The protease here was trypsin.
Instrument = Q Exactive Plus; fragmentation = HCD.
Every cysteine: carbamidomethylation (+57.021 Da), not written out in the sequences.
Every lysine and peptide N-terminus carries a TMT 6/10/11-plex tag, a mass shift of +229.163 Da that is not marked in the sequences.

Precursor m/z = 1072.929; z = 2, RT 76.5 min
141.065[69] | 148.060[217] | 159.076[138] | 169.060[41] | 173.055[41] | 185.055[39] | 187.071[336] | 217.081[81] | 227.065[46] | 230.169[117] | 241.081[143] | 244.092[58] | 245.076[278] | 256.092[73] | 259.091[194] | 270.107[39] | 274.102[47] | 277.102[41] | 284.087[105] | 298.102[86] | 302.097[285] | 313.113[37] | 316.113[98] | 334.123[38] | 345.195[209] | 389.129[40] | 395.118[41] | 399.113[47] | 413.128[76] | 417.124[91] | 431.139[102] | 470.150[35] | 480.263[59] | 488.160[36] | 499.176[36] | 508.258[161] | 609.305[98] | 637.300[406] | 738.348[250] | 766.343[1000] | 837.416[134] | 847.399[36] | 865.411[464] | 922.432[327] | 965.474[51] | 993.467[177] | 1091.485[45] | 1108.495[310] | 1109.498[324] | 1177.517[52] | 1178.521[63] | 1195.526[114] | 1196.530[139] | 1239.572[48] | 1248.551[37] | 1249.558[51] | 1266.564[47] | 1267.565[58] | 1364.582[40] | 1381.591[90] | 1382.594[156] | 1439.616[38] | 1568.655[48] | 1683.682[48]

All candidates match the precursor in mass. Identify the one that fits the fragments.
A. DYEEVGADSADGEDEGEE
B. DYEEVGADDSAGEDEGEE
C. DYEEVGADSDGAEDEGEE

Option A: DYEEVGADSADGEDEGEE. Compare the matched b and y ions: 14 for A, 12 for B and 12 for C.

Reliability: 0.99
Interpreted peaks: 148.06 = y1 | 277.10 = y2 | 334.12 = y3 | 345.20 = b1 | 508.26 = b2 | 637.30 = b3 | 766.34 = b4 | 865.41 = b5 | 922.43 = b6 | 993.47 = b7 | 1108.50 = b8 | 1195.53 = b9 | 1266.56 = b10 | 1381.59 = b11 | 259.09 = y2-H2O | 316.11 = y3-H2O | 847.40 = b5-H2O | 1177.52 = b9-H2O | 1248.55 = b10-H2O | 480.26 = a2 | 609.31 = a3 | 738.35 = a4 | 837.42 = a5 | 965.47 = a7 | 141.07 = internal-SA-H2O | 159.08 = internal-SA | 173.06 = internal-DG | 187.07 = internal-AD | 217.08 = internal-ED-CO | 227.07 = internal-ED-H2O | 244.09 = internal-GAD | 245.08 = internal-ED | 256.09 = internal-ADS-H2O | 274.10 = internal-ADS | 284.09 = internal-DGE-H2O | 302.10 = internal-DGE | 389.13 = internal-DSAD | 417.12 = internal-DGED | 431.14 = internal-GEDE | 230.17 = tag ion | 1109.50 = b8 isotope | 1178.52 = b9-H2O isotope | 1196.53 = b9 isotope | 1249.56 = b10-H2O isotope | 1267.57 = b10 isotope